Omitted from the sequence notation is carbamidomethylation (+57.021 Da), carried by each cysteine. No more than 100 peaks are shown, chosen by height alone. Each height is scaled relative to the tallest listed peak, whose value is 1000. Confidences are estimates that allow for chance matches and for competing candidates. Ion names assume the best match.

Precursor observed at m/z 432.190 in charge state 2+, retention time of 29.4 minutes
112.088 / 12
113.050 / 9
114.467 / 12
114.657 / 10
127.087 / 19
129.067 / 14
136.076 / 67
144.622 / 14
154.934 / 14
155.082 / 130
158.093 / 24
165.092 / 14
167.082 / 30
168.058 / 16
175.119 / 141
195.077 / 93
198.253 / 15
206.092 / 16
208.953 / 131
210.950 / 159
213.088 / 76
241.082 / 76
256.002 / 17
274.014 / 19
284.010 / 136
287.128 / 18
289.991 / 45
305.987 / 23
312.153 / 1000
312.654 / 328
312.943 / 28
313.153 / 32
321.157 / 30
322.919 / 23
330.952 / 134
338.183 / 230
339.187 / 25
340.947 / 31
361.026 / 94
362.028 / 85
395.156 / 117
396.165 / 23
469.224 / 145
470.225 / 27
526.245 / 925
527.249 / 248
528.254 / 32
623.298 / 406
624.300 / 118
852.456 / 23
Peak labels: 175.12 y1, 338.18 y2, 469.22 y3, 526.25 y4, 623.30 y5, 312.15 y5 2+, 241.08 b2, 395.16 b4, 158.09 y1-NH3, 321.16 y2-NH3, 213.09 a2, 127.09 PG-CO internal, 155.08 PG internal, 112.09 imm. R-NH3, 136.08 imm. Y, 312.65 y5 2+ isotope, 313.15 y5 2+ 2nd isotope, 339.19 y2 isotope, 470.23 y3 isotope, 527.25 y4 isotope, 528.25 y4 2nd isotope, 624.30 y5 isotope
First choice: (pyro)-QEPGMYR
Conf.: confident, 99%
Mods: cyclisation to pyroglutamate on the N-terminus | Molecular formula: C37H54N10O12S | Calculated monoisotopic mass: 862.3643 Da | Share of listed intensity explained: 77% | Bonds covered: 5 of 6 | Taxon: Homo sapiens | Precursor neutral mass: 862.365 Da | Residues whose order the peaks leave open: Q1-E2

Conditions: Species: Homo sapiens. The proteins had been digested by trypsin. Spectra were acquired by HCD fragmentation.